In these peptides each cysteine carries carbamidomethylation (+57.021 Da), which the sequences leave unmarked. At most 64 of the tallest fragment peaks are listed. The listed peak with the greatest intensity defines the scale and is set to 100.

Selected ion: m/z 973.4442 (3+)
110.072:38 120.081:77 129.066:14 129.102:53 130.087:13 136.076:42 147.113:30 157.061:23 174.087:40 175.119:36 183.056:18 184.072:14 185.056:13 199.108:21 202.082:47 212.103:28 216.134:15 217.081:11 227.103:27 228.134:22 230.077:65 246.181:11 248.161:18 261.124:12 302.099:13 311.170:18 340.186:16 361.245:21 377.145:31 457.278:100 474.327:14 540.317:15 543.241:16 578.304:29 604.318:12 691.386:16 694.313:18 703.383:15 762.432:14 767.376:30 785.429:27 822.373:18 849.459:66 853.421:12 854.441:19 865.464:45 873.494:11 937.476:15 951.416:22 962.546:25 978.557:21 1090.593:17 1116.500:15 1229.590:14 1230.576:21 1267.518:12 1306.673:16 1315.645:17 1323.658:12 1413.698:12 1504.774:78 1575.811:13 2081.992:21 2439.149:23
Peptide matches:
1. VQEEHAQESNDNVDSEELFEDILTK	99%
Mass error: +0.2 ppm
Intensity explained: 27%
Stretches of unproven order: V1-Q2, E3-A6, S9-D11, N12-D14, S15-E17, F19-D21
Peak labels:
110.072 38 Imm-H
120.081 77 Imm-F
129.066 14 ?
129.102 53 y_1-H2O
130.087 13 y_1-NH3
136.076 42 ?
147.113 30 y_1
157.061 23 ?
174.087 40 ?
175.119 36 ?
183.056 18 ?
184.072 14 ?
185.056 13 ?
199.108 21 ?
202.082 47 ?
212.103 28 ?
216.134 15 ?
217.081 11 ?
227.103 27 ?
228.134 22 b_2
230.077 65 ?
246.181 11 ?
248.161 18 y_2
261.124 12 ?
302.099 13 ?
311.170 18 ?
340.186 16 ?
361.245 21 y_3
377.145 31 ?
457.278 100 ?
474.327 14 y_4
540.317 15 ?
543.241 16 ?
578.304 29 ?
604.318 12 ?
691.386 16 ?
694.313 18 b_6
703.383 15 ?
762.432 14 ?
767.376 30 ?
785.429 27 ?
822.373 18 b_7
849.459 66 ?
853.421 12 ?
854.441 19 ?
865.464 45 y_7
873.494 11 ?
937.476 15 ?
951.416 22 b_8
962.546 25 ?
978.557 21 y_8
1090.593 17 ?
1116.500 15 ?
1229.590 14 ?
1230.576 21 ?
1267.518 12 b_11
1306.673 16 ?
1315.645 17 ?
1323.658 12 y_11
1413.698 12 ?
1504.774 78 ?
1575.811 13 ?
2081.992 21 ?
2439.149 23 ?

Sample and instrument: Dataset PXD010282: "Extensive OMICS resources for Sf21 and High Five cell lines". The study covers Spodoptera frugiperda and Trichoplusia ni. Sample conditions: strain: Sf21; material: cells; extract: tryptic peptides, high pH reversed-phase prefractionated; method: MaxQuant Andromeda peak list, HCD FTMS. Proteolysis was carried out with trypsin. Peaks come from MaxQuant's processed lists, in which most multiply charged fragments are given as 1+.